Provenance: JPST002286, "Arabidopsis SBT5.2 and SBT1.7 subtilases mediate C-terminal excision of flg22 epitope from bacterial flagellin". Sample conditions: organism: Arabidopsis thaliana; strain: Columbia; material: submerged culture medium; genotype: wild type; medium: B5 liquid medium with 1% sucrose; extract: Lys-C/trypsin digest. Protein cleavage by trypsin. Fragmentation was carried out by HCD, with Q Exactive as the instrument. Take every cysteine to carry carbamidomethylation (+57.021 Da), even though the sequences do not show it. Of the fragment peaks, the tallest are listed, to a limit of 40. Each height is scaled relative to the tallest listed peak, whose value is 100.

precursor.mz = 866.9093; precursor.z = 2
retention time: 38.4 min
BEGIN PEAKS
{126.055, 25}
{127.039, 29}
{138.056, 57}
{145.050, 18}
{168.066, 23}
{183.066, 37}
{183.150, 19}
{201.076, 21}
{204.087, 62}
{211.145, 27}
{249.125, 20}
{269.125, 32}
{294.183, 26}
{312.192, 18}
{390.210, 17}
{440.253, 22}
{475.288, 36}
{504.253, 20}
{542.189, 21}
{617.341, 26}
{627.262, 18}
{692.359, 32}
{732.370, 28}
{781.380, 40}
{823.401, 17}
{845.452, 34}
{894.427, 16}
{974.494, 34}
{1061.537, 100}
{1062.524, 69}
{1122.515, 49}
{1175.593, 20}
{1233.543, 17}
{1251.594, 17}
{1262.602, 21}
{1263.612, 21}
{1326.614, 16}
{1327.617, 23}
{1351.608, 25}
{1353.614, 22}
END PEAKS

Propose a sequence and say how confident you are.
#1 SGGDQNLSELDINSAGR, 99%

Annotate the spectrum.
1061.537 y10; 845.452 y8; 974.494 y9; 732.370 y7; 617.341 y6; 1327.617 b13-NH3 isotope; 542.189 b6-NH3; 504.253 y5; 823.401 y16++; 390.210 y4; 1326.614 b13-NH3

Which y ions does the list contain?
y4, y5, y6, y7, y8, y9, y10 and y16.

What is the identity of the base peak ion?
Ion: y10. m/z: 1061.537. Corresponds to the last 10 residues (SELDINSAGR), charge 1+.